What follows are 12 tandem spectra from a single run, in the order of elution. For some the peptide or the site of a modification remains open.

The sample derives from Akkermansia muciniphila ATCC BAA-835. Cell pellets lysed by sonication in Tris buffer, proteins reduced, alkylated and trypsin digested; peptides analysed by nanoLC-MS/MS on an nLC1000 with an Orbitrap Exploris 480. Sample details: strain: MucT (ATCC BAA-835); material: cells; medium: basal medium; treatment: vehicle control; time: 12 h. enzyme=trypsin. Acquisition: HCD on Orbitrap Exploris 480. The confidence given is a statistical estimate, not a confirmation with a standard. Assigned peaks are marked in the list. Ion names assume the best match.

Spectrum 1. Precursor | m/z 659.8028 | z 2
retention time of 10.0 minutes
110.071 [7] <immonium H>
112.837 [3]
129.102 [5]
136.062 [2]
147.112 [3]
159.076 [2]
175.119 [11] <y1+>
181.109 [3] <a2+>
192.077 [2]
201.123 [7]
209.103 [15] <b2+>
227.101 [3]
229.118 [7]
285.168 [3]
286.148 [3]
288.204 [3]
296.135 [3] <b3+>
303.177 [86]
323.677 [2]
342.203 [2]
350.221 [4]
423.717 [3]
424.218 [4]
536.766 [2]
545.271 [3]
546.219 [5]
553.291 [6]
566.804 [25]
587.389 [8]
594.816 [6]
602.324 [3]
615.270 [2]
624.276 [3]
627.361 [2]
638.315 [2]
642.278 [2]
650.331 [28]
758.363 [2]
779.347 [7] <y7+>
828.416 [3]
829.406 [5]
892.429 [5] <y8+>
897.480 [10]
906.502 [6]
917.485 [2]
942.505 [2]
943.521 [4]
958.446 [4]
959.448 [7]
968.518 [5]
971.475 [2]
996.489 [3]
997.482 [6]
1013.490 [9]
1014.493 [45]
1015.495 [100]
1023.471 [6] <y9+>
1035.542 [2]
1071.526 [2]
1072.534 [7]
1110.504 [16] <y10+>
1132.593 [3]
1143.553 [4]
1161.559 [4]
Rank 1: AHSMLGSNC(+71.04)TAR
Confidence in the match: very low, 35%
Next best: none found

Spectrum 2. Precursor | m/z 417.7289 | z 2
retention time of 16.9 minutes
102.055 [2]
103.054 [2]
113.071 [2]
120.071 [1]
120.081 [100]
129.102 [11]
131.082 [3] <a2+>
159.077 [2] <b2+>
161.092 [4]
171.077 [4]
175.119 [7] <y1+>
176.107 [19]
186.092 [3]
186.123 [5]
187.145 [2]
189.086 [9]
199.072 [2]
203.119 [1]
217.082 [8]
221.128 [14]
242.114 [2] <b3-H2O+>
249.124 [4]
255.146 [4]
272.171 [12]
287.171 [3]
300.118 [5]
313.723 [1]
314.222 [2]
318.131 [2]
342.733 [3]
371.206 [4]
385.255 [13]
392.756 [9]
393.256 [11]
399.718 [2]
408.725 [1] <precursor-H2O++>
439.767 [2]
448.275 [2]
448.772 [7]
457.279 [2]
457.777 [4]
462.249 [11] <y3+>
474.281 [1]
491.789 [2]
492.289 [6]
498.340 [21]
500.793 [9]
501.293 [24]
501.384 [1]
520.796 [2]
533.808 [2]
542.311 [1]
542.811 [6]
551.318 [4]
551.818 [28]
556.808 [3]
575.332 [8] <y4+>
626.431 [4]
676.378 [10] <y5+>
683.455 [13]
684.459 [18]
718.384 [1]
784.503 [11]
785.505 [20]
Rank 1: GTTLC(+71.04)LR
Confidence in the match: low, 40%
Next best: none found

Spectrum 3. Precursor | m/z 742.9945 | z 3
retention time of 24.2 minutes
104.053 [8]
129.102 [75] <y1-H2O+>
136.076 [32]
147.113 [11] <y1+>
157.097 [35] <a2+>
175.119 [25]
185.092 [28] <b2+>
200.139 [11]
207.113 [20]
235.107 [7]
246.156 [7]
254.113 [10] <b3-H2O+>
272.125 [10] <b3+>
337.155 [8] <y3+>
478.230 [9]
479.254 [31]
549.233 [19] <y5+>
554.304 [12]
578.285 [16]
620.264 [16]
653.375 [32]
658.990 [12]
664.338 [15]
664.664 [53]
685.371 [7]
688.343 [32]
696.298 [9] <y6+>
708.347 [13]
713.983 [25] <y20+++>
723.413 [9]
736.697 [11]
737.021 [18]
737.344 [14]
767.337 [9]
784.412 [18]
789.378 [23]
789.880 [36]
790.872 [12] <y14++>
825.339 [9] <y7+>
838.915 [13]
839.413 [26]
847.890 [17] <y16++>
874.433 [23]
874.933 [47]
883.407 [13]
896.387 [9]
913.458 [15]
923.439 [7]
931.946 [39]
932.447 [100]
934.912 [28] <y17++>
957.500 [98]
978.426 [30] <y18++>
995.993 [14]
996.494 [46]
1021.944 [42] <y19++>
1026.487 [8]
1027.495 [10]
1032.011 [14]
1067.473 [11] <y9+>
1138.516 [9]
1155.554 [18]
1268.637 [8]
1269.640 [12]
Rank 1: SPSSC(+71.04)GGAAEEINKEFPDSCK
Confidence in the match: low, 40%
Next best: none found

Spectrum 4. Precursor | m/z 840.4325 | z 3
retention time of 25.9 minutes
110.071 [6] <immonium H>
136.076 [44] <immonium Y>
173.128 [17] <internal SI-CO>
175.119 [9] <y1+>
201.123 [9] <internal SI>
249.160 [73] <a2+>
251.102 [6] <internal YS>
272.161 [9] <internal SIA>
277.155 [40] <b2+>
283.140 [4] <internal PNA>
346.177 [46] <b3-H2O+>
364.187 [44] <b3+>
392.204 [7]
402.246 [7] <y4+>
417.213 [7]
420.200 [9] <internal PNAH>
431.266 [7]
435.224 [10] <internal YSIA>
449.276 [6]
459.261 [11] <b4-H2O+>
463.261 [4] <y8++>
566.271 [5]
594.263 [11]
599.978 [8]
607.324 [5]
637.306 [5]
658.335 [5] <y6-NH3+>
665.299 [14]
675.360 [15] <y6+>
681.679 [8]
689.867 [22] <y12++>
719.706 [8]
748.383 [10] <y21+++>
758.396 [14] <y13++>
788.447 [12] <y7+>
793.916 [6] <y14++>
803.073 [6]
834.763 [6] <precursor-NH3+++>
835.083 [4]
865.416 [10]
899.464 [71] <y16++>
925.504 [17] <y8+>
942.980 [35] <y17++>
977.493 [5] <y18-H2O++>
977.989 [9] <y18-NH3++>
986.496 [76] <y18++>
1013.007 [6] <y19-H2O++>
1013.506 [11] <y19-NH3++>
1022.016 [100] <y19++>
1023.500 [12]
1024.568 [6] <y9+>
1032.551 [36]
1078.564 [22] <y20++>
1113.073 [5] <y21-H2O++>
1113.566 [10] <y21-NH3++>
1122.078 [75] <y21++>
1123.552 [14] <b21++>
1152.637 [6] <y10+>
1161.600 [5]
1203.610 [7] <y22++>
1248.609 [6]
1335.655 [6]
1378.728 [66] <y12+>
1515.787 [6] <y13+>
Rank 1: LYSIASSPNAHPEQVHLC(+71.04)VGAVR
Confidence in the match: medium, 75%
Next best: none found

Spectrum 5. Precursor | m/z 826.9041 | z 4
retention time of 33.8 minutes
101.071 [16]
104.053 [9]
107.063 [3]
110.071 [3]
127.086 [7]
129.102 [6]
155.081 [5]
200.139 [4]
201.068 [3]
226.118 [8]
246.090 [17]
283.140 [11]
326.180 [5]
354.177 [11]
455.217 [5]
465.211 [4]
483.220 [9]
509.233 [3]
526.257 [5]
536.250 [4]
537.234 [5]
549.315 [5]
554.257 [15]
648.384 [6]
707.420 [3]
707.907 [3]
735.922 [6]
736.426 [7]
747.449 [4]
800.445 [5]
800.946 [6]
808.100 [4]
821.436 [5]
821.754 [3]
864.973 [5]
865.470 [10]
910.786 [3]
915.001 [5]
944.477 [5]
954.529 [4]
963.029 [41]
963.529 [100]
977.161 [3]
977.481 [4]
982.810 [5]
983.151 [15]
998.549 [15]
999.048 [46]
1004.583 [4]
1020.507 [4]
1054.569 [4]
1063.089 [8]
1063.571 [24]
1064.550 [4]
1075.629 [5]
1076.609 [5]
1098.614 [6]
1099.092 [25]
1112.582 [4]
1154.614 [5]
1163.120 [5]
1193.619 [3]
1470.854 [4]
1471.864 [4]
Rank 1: unidentified

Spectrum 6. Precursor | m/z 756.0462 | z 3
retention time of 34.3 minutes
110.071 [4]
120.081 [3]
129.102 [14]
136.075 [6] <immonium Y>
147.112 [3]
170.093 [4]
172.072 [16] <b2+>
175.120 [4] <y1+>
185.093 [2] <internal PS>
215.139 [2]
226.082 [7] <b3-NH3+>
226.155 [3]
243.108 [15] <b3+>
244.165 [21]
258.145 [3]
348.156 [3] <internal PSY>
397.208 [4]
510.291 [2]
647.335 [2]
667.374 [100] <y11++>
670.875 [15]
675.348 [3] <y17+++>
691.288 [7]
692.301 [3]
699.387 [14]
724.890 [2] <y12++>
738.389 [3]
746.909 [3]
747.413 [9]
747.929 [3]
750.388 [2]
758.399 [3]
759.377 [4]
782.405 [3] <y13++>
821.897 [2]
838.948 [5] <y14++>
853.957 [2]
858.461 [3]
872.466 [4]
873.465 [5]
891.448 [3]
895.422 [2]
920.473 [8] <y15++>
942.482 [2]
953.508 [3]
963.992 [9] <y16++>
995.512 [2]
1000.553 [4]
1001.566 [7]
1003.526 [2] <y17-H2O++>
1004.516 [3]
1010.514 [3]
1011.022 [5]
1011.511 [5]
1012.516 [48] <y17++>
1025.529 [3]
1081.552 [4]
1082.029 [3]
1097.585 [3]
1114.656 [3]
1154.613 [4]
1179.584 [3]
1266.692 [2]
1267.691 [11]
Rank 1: NGAPSYLDDPRYC(+71.04)TAIGLIR
Confidence in the match: very low, 35%
Next best: none found

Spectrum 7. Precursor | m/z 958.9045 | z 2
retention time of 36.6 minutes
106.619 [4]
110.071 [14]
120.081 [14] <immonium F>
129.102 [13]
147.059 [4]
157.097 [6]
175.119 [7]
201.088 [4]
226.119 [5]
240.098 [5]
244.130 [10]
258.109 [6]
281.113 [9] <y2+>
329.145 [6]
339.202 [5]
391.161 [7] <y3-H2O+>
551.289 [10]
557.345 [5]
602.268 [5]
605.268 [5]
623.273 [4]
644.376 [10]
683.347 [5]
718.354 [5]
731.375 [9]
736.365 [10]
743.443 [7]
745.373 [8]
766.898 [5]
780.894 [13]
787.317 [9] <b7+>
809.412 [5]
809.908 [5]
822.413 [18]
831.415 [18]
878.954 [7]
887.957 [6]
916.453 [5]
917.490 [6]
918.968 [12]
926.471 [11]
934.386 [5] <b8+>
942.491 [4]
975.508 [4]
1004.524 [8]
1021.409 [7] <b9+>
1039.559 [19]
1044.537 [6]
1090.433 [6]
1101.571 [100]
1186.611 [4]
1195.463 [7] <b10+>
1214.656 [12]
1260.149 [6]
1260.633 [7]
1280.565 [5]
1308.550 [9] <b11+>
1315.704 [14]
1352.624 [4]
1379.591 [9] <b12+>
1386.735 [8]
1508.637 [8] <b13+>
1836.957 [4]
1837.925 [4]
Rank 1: EGRAEEDFSC(+71.04)LAEQFD
Confidence in the match: low, 40%
Next best: none found

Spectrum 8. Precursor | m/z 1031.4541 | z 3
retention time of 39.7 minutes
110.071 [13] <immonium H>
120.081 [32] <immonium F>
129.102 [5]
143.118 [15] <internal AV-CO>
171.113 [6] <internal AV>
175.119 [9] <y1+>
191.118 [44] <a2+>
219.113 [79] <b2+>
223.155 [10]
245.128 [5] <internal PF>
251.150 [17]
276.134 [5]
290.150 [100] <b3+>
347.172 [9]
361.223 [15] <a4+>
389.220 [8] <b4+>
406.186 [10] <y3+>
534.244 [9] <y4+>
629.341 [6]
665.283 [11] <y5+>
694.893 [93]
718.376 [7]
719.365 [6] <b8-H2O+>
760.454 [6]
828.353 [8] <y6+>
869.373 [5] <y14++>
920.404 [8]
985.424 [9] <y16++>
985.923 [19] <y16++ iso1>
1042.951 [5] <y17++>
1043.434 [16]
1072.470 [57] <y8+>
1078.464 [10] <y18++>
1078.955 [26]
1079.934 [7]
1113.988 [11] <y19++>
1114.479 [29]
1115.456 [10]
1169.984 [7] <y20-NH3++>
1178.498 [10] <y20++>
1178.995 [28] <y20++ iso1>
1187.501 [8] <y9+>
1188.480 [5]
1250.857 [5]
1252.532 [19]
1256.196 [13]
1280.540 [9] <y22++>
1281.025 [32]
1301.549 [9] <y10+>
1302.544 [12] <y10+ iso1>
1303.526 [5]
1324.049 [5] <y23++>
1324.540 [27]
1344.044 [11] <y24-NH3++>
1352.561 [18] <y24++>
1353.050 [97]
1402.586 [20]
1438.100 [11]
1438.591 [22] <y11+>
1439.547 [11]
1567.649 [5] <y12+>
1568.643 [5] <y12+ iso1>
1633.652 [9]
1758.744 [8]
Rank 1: AFAVGSGFEAADMTGLEHNDPFYMQGC(+71.04)R
Confidence in the match: medium, 75%
Next best: none found

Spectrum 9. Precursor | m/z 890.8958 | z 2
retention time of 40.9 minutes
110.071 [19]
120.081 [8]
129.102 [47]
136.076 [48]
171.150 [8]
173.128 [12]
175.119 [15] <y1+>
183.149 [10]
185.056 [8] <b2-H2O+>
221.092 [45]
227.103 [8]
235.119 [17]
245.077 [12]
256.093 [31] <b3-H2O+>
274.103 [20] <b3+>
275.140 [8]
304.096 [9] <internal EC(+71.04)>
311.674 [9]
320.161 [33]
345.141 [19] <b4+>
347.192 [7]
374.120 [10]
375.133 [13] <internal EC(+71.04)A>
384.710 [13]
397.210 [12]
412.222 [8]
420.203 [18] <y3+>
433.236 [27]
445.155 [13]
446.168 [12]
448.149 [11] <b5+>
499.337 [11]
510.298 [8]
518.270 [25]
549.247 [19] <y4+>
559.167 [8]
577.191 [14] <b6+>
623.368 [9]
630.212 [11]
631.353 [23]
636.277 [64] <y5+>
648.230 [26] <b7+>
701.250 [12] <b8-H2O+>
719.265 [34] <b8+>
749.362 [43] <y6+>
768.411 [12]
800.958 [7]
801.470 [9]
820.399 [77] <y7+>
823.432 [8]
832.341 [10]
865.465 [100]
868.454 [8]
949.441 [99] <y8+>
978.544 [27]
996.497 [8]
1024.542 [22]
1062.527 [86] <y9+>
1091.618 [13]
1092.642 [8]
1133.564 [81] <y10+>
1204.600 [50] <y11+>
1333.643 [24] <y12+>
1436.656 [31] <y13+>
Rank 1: DSAACEAALEALSEC(+71.04)AR
Confidence in the match: medium, 75%
Next best: none found

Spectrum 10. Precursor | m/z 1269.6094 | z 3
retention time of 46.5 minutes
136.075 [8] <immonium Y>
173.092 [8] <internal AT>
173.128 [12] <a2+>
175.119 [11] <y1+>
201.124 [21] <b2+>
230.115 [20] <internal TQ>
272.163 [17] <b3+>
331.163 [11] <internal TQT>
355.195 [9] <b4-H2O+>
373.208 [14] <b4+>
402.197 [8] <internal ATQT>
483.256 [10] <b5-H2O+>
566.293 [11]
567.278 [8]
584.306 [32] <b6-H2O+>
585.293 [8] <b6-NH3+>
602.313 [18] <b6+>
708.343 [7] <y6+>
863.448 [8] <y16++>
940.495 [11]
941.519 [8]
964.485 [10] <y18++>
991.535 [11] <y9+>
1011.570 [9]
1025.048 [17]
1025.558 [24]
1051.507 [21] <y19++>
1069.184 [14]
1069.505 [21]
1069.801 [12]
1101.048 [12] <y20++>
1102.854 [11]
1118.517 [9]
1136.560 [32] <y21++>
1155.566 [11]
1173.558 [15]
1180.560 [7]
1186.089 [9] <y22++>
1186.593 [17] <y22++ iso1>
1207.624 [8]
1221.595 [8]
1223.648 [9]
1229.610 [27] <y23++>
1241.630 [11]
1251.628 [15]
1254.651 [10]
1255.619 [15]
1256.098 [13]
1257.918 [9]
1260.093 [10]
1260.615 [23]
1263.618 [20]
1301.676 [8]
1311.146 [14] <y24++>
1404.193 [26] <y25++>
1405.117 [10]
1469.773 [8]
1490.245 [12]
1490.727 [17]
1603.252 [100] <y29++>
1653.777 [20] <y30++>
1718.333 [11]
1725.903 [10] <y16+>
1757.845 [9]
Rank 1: SLATQTPEGDWYSVAVC(+71.04)SDGSYGIEKGLICSFPVR
Confidence in the match: fairly high, 90%
Next best: none found
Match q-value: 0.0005; Protein match: Malate dehydrogenase (mdh, B2UKY5); Species: Akkermansia muciniphila; Residues the ladder does not order: S1-L2, P7-D10, S18-D19, G20-K26, G27-I29, C30-V34

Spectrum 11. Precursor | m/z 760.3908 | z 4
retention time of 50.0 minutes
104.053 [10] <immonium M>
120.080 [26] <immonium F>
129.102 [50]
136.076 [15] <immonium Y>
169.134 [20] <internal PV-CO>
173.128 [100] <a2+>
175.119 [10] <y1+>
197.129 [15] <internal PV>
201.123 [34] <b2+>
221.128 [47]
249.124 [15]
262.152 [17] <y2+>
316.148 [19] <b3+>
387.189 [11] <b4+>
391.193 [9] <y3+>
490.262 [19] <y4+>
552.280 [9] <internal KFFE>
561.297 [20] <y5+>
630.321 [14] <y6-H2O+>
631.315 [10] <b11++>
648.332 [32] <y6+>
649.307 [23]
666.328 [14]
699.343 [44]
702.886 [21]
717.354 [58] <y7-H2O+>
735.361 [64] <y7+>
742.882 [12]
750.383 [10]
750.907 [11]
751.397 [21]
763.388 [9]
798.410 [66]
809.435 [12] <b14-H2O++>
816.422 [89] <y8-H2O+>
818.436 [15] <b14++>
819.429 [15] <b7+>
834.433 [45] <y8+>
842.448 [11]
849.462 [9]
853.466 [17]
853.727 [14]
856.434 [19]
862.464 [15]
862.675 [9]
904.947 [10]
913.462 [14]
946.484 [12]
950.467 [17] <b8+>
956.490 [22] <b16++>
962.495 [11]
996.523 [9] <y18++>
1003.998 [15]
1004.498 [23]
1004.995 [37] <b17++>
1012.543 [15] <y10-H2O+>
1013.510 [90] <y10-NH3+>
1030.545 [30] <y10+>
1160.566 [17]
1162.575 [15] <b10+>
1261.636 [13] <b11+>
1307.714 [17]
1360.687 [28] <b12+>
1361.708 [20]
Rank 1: SLDAYLRMPDVVKFFEN(-17.03)PVVSSAVESR
Confidence in the match: fairly high, 90%
Next best: none found
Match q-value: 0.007; Protein match: Tetratricopeptide repeat protein (Amuc_0543, B2UP11); Species: Akkermansia muciniphila; Residues the ladder does not order: S1-L2, Y5-R7, K13-F14, F15-E16, P18-V19

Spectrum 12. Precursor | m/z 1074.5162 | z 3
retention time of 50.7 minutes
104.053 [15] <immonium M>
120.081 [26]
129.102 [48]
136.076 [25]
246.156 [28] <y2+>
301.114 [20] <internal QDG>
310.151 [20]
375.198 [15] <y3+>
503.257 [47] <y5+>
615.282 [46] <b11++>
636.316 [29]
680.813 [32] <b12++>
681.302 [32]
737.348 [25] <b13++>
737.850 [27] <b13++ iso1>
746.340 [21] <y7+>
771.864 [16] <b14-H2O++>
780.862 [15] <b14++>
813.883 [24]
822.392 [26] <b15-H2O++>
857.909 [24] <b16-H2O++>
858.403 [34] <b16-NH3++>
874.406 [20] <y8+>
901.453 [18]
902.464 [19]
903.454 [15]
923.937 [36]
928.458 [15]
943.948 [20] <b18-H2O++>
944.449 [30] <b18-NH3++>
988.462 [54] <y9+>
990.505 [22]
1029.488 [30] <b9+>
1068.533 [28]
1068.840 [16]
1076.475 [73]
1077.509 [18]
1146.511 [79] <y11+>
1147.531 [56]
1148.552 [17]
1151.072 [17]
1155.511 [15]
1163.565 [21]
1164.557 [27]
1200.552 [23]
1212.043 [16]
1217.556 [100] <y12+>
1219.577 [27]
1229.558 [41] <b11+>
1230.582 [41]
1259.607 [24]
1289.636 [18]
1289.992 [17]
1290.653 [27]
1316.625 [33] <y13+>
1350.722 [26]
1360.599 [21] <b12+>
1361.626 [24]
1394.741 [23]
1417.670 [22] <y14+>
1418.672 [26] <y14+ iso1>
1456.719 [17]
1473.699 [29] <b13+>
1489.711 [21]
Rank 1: LSDEEARDLAEMLSTAATVAASNQQDGAEAR with an M+1 precursor
Confidence in the match: fairly high, 90%
Next best: none found
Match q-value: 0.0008; Protein match: Uncharacterized protein (Amuc_1601, B2ULN4); Species: Akkermansia muciniphila; Residues the ladder does not order: L1-L9, A10-E11, T15-A17, A21-S22, Q25-D26, G27-A28, A30-R31